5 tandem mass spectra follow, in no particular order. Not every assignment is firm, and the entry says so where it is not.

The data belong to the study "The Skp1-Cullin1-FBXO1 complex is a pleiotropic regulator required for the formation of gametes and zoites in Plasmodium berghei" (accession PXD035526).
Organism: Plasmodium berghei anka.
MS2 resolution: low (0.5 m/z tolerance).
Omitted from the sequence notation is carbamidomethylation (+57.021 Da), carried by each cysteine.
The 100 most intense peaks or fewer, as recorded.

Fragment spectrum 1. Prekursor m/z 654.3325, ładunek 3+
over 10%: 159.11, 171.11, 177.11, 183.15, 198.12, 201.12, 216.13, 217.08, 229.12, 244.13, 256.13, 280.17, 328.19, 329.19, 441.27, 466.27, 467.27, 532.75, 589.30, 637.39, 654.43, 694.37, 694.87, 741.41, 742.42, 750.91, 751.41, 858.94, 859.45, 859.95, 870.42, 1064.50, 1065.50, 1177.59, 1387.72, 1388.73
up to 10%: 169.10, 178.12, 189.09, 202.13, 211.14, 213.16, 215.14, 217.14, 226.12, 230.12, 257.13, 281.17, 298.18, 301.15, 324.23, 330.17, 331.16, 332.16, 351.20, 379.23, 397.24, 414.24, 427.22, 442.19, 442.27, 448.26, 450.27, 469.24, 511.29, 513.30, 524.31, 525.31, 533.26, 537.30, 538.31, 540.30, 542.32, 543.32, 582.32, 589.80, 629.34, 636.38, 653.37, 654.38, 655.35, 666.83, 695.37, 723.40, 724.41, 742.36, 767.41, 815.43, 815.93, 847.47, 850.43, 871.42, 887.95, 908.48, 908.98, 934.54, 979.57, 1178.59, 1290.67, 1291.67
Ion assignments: 629.34 (y5), 1064.50 (y8), 532.75 (y8++), 1177.59 (y9), 589.30 (y9++), 1290.67 (y10), 1387.72 (y11), 694.37 (y11++), 750.91 (y12++), 850.43 (y14++), 723.40 (b12++), 540.30 (y9-H3PO4++), 1065.50 (y8 13C), 1178.59 (y9 13C), 1291.67 (y10 13C), 1388.73 (y11 13C)
Assignment: FIAKIPIIST[+79.9663]S[+79.9663]NINIR at M+1
Est. probability: 55%
Other possibilities: FIAKIPIIST[+79.9663]S[+79.9663]NIN[+0.9840]IR - 15%; FIAKIPIIST[+79.9663]S[+79.9663]N[+0.9840]INIR - 10%

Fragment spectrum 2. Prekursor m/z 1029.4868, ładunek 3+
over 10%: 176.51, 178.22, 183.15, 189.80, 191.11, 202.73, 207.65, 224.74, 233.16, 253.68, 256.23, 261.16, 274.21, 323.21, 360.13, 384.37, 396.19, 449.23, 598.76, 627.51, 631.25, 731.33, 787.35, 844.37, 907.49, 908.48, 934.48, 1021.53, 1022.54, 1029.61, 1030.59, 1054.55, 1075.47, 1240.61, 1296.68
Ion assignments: -
Assignment: not identified

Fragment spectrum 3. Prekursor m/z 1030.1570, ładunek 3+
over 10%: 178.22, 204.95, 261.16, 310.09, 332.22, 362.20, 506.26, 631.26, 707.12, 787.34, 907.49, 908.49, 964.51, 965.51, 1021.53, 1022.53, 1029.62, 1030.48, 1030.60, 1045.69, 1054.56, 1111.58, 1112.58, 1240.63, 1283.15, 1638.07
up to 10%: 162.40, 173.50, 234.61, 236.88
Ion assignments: -
Assignment: none found

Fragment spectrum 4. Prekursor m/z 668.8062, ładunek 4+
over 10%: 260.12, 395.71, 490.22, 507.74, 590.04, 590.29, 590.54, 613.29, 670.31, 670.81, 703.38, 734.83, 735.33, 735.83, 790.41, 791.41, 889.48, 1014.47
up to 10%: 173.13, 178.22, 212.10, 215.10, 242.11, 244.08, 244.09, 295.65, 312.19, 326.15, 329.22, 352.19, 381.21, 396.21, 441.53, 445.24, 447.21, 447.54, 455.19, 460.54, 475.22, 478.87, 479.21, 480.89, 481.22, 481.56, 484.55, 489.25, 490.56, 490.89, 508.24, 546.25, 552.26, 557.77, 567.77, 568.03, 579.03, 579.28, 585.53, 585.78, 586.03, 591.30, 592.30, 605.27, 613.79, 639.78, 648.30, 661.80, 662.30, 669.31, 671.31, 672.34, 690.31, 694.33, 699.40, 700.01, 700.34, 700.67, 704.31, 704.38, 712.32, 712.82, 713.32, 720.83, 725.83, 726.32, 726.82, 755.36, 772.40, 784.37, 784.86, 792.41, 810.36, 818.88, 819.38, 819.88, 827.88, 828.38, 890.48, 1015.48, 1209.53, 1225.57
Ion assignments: -
Assignment: unassigned

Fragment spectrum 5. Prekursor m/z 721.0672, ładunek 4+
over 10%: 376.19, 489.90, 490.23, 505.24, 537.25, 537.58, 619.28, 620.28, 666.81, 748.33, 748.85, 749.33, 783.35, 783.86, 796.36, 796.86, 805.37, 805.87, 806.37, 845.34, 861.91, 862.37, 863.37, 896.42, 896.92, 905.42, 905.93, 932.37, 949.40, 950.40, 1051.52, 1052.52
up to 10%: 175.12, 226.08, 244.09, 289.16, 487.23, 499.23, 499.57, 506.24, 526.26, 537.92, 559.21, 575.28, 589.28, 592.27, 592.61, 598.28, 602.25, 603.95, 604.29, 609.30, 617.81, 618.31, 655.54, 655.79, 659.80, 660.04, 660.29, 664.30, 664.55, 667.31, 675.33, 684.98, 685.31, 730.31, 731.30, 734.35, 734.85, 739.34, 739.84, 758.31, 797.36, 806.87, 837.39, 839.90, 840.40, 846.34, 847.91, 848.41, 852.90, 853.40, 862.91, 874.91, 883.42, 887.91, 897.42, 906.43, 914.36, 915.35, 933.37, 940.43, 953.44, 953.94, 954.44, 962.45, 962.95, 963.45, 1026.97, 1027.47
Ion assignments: 862.37 (y21+++), 905.42 (y22+++), 734.35 (b6), 489.90 (b8++), 505.24 (b9-H3PO4++), 619.28 (b11-H3PO4++), 748.33 (b13-H3PO4++)
Assignment: S[+79.9663]EHNEGLMEDLEEIS[+79.9663]LHQLQIKK at M+1
Est. probability: 35%
Other possibilities: S[+79.9663]EHNEGLMEDLEEIS[+79.9663]LHQ[+0.9840]LQIKK - 25%; S[+79.9663]EHNEGLMEDLEEIS[+79.9663]LHQLQ[+0.9840]IKK - 20%